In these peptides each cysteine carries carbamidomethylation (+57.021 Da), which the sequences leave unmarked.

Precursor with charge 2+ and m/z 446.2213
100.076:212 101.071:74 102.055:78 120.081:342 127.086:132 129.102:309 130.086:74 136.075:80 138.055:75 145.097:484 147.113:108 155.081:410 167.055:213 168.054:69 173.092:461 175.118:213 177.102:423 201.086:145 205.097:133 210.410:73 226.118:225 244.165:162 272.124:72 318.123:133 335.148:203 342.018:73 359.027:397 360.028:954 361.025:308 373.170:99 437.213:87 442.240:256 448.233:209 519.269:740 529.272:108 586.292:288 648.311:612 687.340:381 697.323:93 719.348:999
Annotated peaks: y1 (175.118); y2 (335.148); y3 (448.233); y4 (519.269); y5 (648.311); y6 (719.348); b2 (173.092); b4 (373.170); y2-NH3 (318.123); b2-H2O (155.081); b3-H2O (226.118); a2 (145.097); prec-H2O++ (437.213); int(AE) (201.086); int(AEA) (272.124); immonium E (102.055)
Peptide call: ATAEAICR
Probability: 0.99
Lower-ranked matches: nothing close
Mods: only the fixed ones | Formula: C35H62N12O13S | Calculated monoisotopic mass: 890.4280 Da | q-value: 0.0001 | Source protein: Calcium-transporting ATPase (LOC116307218, A0A6P8J171) | Location: 633-640 | Residues the ladder does not order: A1-T2

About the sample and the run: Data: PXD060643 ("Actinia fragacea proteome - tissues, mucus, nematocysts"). Source species: Actinia fragacea. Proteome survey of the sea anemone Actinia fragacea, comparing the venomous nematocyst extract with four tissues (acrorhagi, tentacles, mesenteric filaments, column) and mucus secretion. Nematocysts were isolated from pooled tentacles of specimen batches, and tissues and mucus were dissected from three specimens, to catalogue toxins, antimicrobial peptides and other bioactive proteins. Sample conditions: material: nematocysts; extract: SDT buffer protein extract, trypsin digest. The proteins were cleaved with trypsin. The instrument in this experiment was Q Exactive HF.